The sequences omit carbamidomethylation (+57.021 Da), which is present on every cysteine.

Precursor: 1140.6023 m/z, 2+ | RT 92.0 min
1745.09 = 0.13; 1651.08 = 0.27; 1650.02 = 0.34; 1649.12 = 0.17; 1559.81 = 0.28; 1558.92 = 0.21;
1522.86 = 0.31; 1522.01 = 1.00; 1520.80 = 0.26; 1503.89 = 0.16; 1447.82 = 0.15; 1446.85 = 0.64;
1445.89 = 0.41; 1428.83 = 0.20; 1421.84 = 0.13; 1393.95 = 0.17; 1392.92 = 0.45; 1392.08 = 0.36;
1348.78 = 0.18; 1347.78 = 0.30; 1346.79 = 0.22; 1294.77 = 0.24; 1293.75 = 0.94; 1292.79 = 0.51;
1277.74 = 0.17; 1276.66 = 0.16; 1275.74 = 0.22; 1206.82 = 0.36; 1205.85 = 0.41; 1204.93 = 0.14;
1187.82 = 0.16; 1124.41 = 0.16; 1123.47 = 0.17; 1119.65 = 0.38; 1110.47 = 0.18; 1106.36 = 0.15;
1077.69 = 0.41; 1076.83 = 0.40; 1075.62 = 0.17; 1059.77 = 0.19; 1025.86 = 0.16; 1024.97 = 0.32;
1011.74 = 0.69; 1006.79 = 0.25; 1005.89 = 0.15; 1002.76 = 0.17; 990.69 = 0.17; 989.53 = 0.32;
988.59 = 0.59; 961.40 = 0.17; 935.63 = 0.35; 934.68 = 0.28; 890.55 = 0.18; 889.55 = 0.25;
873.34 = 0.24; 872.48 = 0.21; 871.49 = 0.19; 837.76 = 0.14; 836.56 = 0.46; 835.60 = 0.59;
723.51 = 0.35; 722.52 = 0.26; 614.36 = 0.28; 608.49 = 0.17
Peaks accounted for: 608.49 [y(5)], 722.52 [y(6)], 835.60 [y(7)], 934.68 [y(8)], 1005.89 [y(9)], 1076.83 [y(10)], 1205.85 [y(11)], 1292.79 [y(12)], 1392.08 [y(13)], 1520.80 [y(14)], 1649.12 [y(15)], 1024.97 [y(20)++], 889.55 [b(9)], 988.59 [b(10)], 1075.62 [b(11)], 1275.74 [b(13)], 1346.79 [b(14)], 1445.89 [b(15)], 723.51 [b(15)++], 1558.92 [b(16)], 1059.77 [y(10)-NH3], 1503.89 [y(14)-NH3], 1745.09 [y(16)-NH3], 614.36 [b(7)-H2O], 871.49 [b(9)-H2O], 872.48 [b(9)-NH3], 1428.83 [b(15)-NH3], 1187.82 [y(11)-H2O or b(12)-NH3], 890.55 [b(9) iso1], 989.53 [b(10) iso1], 1206.82 [y(11) iso1], 1276.66 [b(13) iso1]
Proposed peptide: TMGATGLKEVSEAAVLNANYIK, 0.99
PTMs: none
Theoretical neutral mass: 2279.1831 Da
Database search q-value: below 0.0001
From protein: Probable glycine dehydrogenase (decarboxylating) subunit 2 (gcvPB, A6QH79)
Species: Staphylococcus aureus
Observed mass: 2279.190 Da
Residues the ladder does not order: T1-M2, G3-L7, A18-K22

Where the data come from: The origin of the sample is Staphylococcus aureus subsp. aureus str. Newman. The protease used was trypsin. Fragmentation | CID. Fragment tolerance: 0.5 m/z.